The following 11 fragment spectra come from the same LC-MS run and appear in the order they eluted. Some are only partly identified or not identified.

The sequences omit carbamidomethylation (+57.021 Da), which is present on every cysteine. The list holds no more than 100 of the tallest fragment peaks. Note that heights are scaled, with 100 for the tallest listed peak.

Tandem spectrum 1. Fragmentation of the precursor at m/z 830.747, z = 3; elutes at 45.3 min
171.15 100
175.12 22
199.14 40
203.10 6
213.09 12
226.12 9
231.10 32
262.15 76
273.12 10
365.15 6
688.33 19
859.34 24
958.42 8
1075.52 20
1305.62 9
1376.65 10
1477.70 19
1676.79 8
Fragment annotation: 175.12 (y1 +R) | 688.33 (y6) | 1075.52 (y9 +GW(+15.99)K) | 1305.62 (y11 +TE) | 1376.65 (y12 +A) | 1477.70 (y13 +T) | 1676.79 (y15 +AQ) | 199.14 (b2 +VV) | 171.15 (a2) | 203.10 (int. TE-CO) | 213.09 (int. TE-H2O) | 231.10 (int. TE) | 273.12 (int. SGQ)
Potential peptides:
* VVSGQTEIAQTATEGW(+15.99)KAENAQR, 40%

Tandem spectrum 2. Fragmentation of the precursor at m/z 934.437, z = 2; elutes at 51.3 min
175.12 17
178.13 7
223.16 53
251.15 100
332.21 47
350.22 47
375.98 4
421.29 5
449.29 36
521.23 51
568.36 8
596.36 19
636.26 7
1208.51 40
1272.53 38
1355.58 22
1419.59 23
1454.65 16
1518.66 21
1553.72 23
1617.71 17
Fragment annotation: 175.12 (y1 +R) | 521.23 (y5) | 636.26 (y6 +N(+0.98)) | 1272.53 (y11) | 1419.59 (y12 +F) | 1518.66 (y13 +V) | 1617.71 (y14 +V) | 251.15 (b2 +HL) | 350.22 (b3 +V) | 449.29 (b4 +V) | 596.36 (b5 +F) | 1454.65 (y13-CH4SO) | 1553.72 (y14-CH4SO) | 332.21 (b3-H2O) | 223.16 (a2) | 421.29 (a4) | 568.36 (a5)
Potential peptides:
* HLVVFPM(+15.99)YTQN(+0.98)GSSDR, 90%
Monoisotopic mass: 1866.8570 Da
Explained intensity: 88%

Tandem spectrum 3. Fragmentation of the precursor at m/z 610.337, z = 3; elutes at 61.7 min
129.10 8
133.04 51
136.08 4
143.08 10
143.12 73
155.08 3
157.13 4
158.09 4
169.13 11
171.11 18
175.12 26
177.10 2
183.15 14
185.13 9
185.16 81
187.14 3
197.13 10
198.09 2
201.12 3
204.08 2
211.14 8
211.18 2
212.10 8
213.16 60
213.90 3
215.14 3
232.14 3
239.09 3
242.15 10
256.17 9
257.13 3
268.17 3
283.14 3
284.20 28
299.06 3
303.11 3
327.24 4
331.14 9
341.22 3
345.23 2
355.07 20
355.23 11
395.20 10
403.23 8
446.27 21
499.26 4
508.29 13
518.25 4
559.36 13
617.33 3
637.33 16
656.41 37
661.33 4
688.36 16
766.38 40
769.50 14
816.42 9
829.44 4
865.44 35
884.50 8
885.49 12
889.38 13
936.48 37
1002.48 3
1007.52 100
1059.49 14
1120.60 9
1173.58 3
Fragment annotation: 175.12 (y1 +R) | 232.14 (y2 +G) | 345.23 (y3 +I) | 446.27 (y4 +T) | 559.36 (y5 +L) | 656.41 (y6 +P) | 769.50 (y7 +L) | 829.44 (y14++) | 171.11 (b2 +GL) | 331.14 (b3 +C) | 1059.49 (b9) | 158.09 (y1-NH3) | 143.12 (a2) | 133.04 (immonium C(cam))
Potential peptides:
* GLCTEQRVDLPLTIGR at M+1, 90%
Monoisotopic mass: 1826.9673 Da
Explained intensity: 29%

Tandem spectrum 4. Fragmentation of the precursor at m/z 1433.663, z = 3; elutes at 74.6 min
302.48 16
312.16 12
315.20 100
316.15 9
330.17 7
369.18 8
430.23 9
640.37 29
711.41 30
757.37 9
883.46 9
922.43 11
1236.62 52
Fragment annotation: 315.20 (y3 +PAK) | 430.23 (y4 +D) | 640.37 (y6 +PL) | 711.41 (y7 +A) | 883.46 (y9 +GD) | 1236.62 (y12 +PQQ) | 330.17 (b3 +LSE) | 757.37 (b7) | 312.16 (b3-H2O) | 316.15 (int. SEV)
Potential peptides:
* LSEVAQESSNPWNNAGTGHAALCELNYM(+15.99)PQQGDAPLDPAK at M+2, 45%

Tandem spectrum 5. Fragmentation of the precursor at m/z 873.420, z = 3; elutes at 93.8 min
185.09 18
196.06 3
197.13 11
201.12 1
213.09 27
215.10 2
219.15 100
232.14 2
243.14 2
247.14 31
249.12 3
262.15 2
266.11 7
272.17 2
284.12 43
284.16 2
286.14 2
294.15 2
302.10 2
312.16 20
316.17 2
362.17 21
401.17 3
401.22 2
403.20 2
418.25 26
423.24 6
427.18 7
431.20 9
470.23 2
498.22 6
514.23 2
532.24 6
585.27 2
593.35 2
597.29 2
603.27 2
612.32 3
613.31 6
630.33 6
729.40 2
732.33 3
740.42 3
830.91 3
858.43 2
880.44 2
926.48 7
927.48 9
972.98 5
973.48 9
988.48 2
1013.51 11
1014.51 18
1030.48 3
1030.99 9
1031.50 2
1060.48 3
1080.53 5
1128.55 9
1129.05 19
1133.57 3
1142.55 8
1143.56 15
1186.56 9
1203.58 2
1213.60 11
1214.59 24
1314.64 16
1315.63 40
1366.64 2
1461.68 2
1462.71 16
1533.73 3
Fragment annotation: 418.25 (y3 +SRR) | 630.33 (y5 +PD) | 729.40 (y6 +V) | 858.43 (y7 +E) | 830.91 (y13++) | 880.44 (y14++ +V) | 973.48 (y16++ +GE) | 1030.99 (y17++ +D) | 1080.53 (y18++ +V) | 1129.05 (y19++ +P) | 1186.56 (y20++ +D) | 247.14 (b2 +FV) | 362.17 (b3 +D) | 401.22 (y3-NH3) | 612.32 (y5-H2O) | 613.31 (y5-NH3) | 988.48 (y8-NH3) | 1203.58 (y10-H2O) | 1366.64 (y11-H2O) | 219.15 (a2) | 286.14 (int. GEV) | 302.10 (int. DGE) | 312.16 (int. VDP) | 401.17 (int. VDGE) | 427.18 (int. DPVD) | 498.22 (int. PVDGE) | 597.29 (int. PVDGEV)
Potential peptides:
* FVDPVDGEVYLYSQ(+0.98)FEVPDSRR, 25%

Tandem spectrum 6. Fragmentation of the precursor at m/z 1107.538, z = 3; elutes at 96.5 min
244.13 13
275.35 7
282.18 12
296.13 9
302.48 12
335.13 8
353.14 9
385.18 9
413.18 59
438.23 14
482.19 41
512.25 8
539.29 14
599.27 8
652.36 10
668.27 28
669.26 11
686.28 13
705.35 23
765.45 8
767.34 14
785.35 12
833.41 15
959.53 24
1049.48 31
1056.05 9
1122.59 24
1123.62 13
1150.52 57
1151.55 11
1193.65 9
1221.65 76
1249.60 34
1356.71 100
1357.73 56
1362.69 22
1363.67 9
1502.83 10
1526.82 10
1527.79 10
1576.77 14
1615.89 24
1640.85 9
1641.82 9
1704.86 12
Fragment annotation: 438.23 (y4) | 539.29 (y5 +T) | 652.36 (y6 +L) | 765.45 (y7 +L) | 959.53 (y9 +GH) | 1122.59 (y10 +Y) | 1356.71 (y12 +PH) | 1526.82 (y14 +GL) | 1640.85 (y15 +N) | 686.28 (b6) | 785.35 (b7 +V) | 353.14 (b4-H2O) | 482.19 (b5-H2O) | 668.27 (b6-H2O) | 767.34 (b7-H2O) | 413.18 (int. PEW) | 512.25 (int. PEWV) | 705.35 (int. PHYGHL)
Potential peptides:
* EGSPEWVFYDGPPFANGLPHYGHLLTGYAK at M+1, 65%
* EGSPEWVFYDGPPFAN(+0.98)GLPHYGHLLTGYAK, 25%
Protein match: Isoleucine--tRNA ligase (ileS, A0A4Y4B5N8)

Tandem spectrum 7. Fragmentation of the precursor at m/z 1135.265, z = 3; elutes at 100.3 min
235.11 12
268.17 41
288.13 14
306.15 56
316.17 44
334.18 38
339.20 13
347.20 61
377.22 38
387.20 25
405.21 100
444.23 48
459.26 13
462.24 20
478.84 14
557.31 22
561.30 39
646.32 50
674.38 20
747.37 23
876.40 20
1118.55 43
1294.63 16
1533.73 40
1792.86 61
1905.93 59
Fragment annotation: 347.20 (y3 +TAR) | 462.24 (y4 +D) | 646.32 (y6 +PS) | 747.37 (y7 +T) | 876.40 (y8 +E) | 1118.55 (y11 +GGK) | 1533.73 (y15) | 1792.86 (y18 +STA) | 1905.93 (y19 +I) | 334.18 (b3 +VSF) | 405.21 (b4 +A) | 561.30 (b6 +VG) | 674.38 (b7 +I) | 444.23 (y4-H2O) | 316.17 (b3-H2O) | 387.20 (b4-H2O) | 377.22 (a4) | 235.11 (int. SF) | 288.13 (int. SFA-H2O) | 306.15 (int. SFA)
Potential peptides:
* VSFAVGIADLGGSPLIISTASSQLGGKETPSDTAR at M+1, 90%
Monoisotopic mass: 3401.7678 Da
Explained intensity: 87%
Protein match: Ornithine carbamoyltransferase (argF, A0ACD4B9J5)

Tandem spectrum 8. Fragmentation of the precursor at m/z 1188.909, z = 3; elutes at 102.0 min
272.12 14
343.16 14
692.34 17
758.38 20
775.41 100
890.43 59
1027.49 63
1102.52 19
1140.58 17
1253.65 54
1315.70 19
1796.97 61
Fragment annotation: 775.41 (y7) | 890.43 (y8 +N(+0.98)) | 1027.49 (y9 +H) | 1140.58 (y10 +I) | 1253.65 (y11 +L) | 1796.97 (y16) | 758.38 (y7-NH3) | 692.34 (int. PFYVNA)
Potential peptides:
* GTASNEEEMQPFYVNAPYGIILIHN(+0.98)GNLTNTR, 60%

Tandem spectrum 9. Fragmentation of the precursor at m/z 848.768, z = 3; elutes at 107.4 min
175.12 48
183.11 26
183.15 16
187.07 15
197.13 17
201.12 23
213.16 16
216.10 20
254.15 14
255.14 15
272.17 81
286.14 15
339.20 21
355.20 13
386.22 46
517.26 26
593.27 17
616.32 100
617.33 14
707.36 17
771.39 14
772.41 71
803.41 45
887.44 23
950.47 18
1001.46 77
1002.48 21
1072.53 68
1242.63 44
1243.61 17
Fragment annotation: 175.12 (y1 +R) | 272.17 (y2 +P) | 386.22 (y3 +N) | 517.26 (y4 +M) | 616.32 (y5 +V) | 772.41 (y7 +GV) | 887.44 (y8 +D) | 1072.53 (y10 +AN) | 1242.63 (y12 +GL) | 201.12 (b2 +VT) | 255.14 (y2-NH3) | 183.11 (b2-H2O) | 254.15 (b3-H2O) | 355.20 (b4-H2O) | 216.10 (int. SAG) | 339.20 (int. PLQ)
Potential peptides:
* VTATPLQMAMVSAGLANDGVVMNPR at M+1, 90%
Monoisotopic mass: 2542.2706 Da
Explained intensity: 67%

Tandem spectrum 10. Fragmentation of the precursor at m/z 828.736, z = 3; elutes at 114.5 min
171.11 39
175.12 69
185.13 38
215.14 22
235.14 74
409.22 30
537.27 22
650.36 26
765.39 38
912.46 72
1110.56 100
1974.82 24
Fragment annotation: 175.12 (y1 +R) | 409.22 (y3 +SF) | 537.27 (y4 +Q) | 650.36 (y5 +I) | 765.39 (y6 +D) | 912.46 (y7 +F) | 1110.56 (y9 +PT) | 235.14 (a2) | 215.14 (int. LT)
Potential peptides:
* VYDNPWGVLTNNPTFDIQSFR at M+1, 30%
* VYDNPWGVLTNN(+0.98)PTFDIQSFR, 25%
* VYDN(+0.98)PWGVLTNNPTFDIQSFR, 20%
* VYDNPWGVLTN(+0.98)NPTFDIQSFR, 20%

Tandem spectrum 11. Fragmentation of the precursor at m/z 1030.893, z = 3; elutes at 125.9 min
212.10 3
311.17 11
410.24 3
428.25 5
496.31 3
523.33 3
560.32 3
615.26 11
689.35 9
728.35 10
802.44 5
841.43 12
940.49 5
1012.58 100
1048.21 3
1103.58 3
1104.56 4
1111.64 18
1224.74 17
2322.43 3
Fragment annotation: 1012.58 (y12) | 1111.64 (y13 +V) | 940.49 (b17++) | 1103.58 (b21++)
Potential peptides:
* M(+15.99)SDPLARLARQASETHVVVAGGGIAGLVAAR at M+1, 60%

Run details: In terms of species, the sample is from Microbacterium sp. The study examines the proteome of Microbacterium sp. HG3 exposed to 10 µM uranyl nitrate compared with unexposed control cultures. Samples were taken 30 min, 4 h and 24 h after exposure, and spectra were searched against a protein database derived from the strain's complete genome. Recorded for this sample: strain: HG3. The protease used was trypsin. Data were collected on Q Exactive HF.